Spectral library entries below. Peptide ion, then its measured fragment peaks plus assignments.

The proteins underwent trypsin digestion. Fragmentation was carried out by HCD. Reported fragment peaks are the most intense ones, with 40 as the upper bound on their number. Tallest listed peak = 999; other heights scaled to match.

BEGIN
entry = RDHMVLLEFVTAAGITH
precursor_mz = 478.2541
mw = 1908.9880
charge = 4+
# m/z;Relative intensity;ion
120.081;999;imm(F)
136.076;263;
129.103;223;
156.077;223;y1
497.763;200;b8++
110.072;194;imm(H)
201.124;189;int(VT)
376.699;170;b6++
476.257;157;
175.120;156;
147.114;152;
994.514;151;b8
257.126;128;y2
752.393;119;b6
173.094;112;int(TA)
639.304;104;b5
320.156;102;b5++
159.092;95;
185.166;92;
233.166;87;
427.232;87;y4
294.182;86;
433.240;80;b7++
199.181;79;
173.129;75;int(VT-CO)
183.150;75;
130.087;74;
157.135;74;
480.249;71;
244.094;68;
145.098;62;int(TA-CO)
488.239;62;
183.114;62;int(VT-H2O)
143.119;61;
409.200;61;b3
226.457;59;
185.129;59;
569.311;58;y6
200.141;57;
670.350;57;y7
END
Confidence: very high, 99%

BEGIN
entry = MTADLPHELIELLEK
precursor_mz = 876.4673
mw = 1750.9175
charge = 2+
# m/z;Relative intensity;ion
1220.694;999;y10
129.103;845;y1-H2O
120.081;804;
419.161;788;b4
147.113;673;y1
175.120;545;
1133.657;524;
776.450;474;
288.121;471;int(TAD)
136.077;464;
130.087;385;y1-NH3
610.849;373;y10++
1250.614;373;b11
110.072;373;imm(H)
832.467;360;
258.146;358;y2-H2O
276.157;322;y2
233.097;309;b2
562.325;302;y9++
235.120;295;int(PH)
205.101;291;a2
326.173;284;int(DLP)
719.372;278;int(PHELIE)
889.539;257;
183.149;247;int(LP-CO)
245.130;241;
878.443;230;
1008.487;221;b9
160.080;220;
1078.523;219;
159.093;215;
895.412;215;b8
389.242;214;y3
1363.688;213;b12
211.145;212;int(LP)
986.578;212;y8
217.136;210;
1166.608;210;
185.166;209;
857.531;203;y7
END
Confidence: very high, 99%

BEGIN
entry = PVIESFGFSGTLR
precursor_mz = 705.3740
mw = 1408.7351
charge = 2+
# m/z;Relative intensity;ion
169.134;999;a2
197.129;930;b2
120.081;733;imm(F)
712.318;612;
1213.630;553;y11
1100.542;481;y10
971.500;430;y9
136.076;363;
175.120;261;y1
201.088;260;
129.103;238;
737.398;237;y7
147.114;228;
1041.473;227;
648.264;212;
884.468;209;y8
932.444;199;
215.140;191;int(TL)
397.211;190;
825.405;180;
207.114;168;
185.166;166;
310.216;161;b3
631.240;160;
630.254;155;
110.072;147;
526.248;145;
926.451;144;
560.200;144;
231.115;143;
310.176;142;
559.216;133;
155.082;129;
130.087;129;
958.614;123;
957.606;121;
187.146;119;int(TL-CO)
229.118;117;
1215.613;115;
201.125;113;
END
Confidence: very high, 99%

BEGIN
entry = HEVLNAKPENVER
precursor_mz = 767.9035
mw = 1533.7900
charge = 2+
# m/z;Relative intensity;ion
244.167;999;
129.103;279;
1292.650;252;
267.110;251;b2
771.392;247;
611.330;239;
110.072;226;imm(H)
639.840;225;
743.371;209;y6
226.156;185;
147.113;162;
1268.700;155;y11
978.497;137;
1056.549;135;y9
366.178;130;b3
1169.632;130;y10
1067.578;125;
718.874;119;
204.135;117;
348.167;113;b3-H2O
355.199;111;int(KPE)
675.359;110;
1035.511;104;
451.264;97;a4
1221.652;95;
239.115;94;a2
759.402;90;
528.228;76;
297.194;73;int(AKP)
670.352;72;
824.423;72;
871.464;71;y7
175.119;70;y1
1106.551;68;
508.293;66;
187.109;64;
942.503;64;y8
534.295;62;
479.263;57;b4
303.206;57;
END
Confidence: very high, 99%